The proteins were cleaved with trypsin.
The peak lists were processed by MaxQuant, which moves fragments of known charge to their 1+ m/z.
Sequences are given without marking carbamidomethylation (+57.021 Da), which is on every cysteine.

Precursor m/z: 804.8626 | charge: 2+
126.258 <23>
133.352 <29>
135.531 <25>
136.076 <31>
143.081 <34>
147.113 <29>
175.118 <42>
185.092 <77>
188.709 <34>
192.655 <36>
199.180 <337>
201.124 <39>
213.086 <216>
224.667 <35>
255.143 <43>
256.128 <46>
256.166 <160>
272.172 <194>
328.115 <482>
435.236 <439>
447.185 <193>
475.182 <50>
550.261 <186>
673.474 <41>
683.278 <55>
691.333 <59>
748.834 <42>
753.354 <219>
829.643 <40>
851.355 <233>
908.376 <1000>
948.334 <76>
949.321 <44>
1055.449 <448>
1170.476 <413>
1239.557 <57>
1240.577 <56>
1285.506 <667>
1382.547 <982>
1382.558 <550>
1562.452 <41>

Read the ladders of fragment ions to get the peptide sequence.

The precursor at m/z 804.8626 with charge 2+ has a neutral mass of 1607.711 Da.

y series, reading in from the C-terminus, initial value water plus a proton (19.018):
y1 175.118: +156.100 = R
y2 272.172: +97.054 = P
y3 435.236: +163.064 = Y
y4 550.261: +115.025 = D
y(n) 851.355: +301.094 = a gap that fits D + W (order open)
y(n) 908.376: +57.021 = G
y(n) 1055.449: +147.073 = F
y(n) 1170.476: +115.027 = D
y(n) 1285.506: +115.030 = D
y(n) 1382.547: +97.041 = P
Gap between the last y ion and the whole peptide (MH+): 226.17 = perhaps L/I + L/I

From these steps alone: {226.17}PDDFG{301.094}DYPR.

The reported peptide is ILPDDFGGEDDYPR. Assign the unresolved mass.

226.17: IL, 226.168 by calculation
301.094: GED, 301.091 by calculation
The whole peptide comes to 1607.710 Da, against 1607.711 measured.

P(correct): 99%
Fragment matches:
* 175.118 = y1
* 272.172 = y2
* 435.236 = y3
* 550.261 = y4
* 851.355 = y7
* 908.376 = y8
* 1055.449 = y9
* 1170.476 = y10
* 1285.506 = y11
* 1382.547 = y12
* 255.143 = y2-NH3
* 683.278 = y12-NH3 2+
* 199.180 = a2
* 185.092 = int PD-CO
* 213.086 = int PD
* 328.115 = int PDD
* 475.182 = int PDDF
* 136.076 = imm(Y)